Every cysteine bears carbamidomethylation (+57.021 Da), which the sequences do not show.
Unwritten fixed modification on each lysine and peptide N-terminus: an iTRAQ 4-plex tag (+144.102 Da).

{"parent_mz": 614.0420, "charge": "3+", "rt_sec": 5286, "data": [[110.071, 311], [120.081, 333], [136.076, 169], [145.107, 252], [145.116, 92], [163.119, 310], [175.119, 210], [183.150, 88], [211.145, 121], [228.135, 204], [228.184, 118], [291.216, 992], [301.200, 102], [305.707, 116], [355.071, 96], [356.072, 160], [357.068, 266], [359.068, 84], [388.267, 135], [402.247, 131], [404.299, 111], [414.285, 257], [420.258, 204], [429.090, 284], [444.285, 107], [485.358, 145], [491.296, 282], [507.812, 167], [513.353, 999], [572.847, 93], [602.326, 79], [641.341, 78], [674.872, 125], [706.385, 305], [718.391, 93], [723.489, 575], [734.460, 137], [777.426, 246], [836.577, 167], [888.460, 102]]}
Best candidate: VLGVPIIVQASQAEK (almost certain)
Molecular formula: C78[13C]6H146N20[15N]2O23; Calculated mass: 1839.1073 Da; Error: -1.7 ppm; Share of listed intensity explained: 58%; Bonds covered: 9 of 14; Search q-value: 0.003; Precursor neutral mass: 1839.104 Da; Order not fixed by the main ion series: V1-G3, P5-I6, V8-Q9, S11-Q12
Explained peaks:
513.35 b4
291.22 y1
723.49 b6
706.39 y5
491.30 y3
414.29 b3
145.11 tag ion
777.43 y6
420.26 y2
228.14 internal-VQ
836.58 b7
485.36 a4
402.25 y2-H2O
211.15 internal-PI
888.46 y7-NH3
183.15 internal-PI-CO
602.33 y4-NH3

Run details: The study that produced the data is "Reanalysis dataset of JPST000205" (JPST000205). Material from Homo sapiens was analysed. Recorded for this sample: strain: HCT116; material: cells; health: colorectal cancer; itraq mix: metastatic clone (116, 117) vs non-metastatic parent clone (114, 115). Digestion of the proteins employed trypsin. The spectra were recorded on LTQ Orbitrap Velos.